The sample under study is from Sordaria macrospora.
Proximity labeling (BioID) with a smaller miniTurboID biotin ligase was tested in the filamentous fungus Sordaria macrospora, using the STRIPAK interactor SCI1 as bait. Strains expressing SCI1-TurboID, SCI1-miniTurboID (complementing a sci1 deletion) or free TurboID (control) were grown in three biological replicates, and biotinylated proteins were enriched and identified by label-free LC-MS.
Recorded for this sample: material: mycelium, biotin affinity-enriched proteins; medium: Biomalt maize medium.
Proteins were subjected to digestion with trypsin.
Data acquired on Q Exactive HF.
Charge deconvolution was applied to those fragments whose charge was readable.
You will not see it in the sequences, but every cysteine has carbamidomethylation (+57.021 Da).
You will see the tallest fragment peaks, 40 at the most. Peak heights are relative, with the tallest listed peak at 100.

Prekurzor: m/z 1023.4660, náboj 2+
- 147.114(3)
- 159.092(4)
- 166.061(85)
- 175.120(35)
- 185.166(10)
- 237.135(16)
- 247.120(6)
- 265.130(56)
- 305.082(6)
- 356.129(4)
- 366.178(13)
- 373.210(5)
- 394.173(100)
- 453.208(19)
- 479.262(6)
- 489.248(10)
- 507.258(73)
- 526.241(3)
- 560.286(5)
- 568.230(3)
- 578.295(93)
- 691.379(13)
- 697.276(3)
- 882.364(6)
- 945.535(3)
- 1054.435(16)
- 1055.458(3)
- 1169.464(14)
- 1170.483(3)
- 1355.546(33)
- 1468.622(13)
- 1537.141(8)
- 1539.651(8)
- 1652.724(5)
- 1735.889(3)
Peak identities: 159.092 immonium W | 166.061 b1 | 175.120 y1 | 237.135 a2 | 247.120 b2-H2O | 265.130 b2 | 366.178 a3 | 394.173 b3 | 453.208 y3 | 479.262 a4 | 489.248 b4-H2O | 507.258 b4 | 560.286 b5-H2O | 568.230 y4 | 578.295 b5 | 691.379 b6 | 697.276 y5 | 882.364 y7 | 1054.435 y9 | 1169.464 y10 | 1355.546 y11 | 1468.622 y12 | 1539.651 y13 | 1652.724 y14
Matches:
1. [+27.9949]-HVELALWDTAGQEDYDR | 0.90
Molecular formula: C89H128N24O32 | Calculated mass: 2044.9126 Da | Share of listed intensity explained: 92% | Bonds covered: 13 of 16 | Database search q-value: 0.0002 | Order taken from the database: T9-A10, G11-Q12, Y15-D16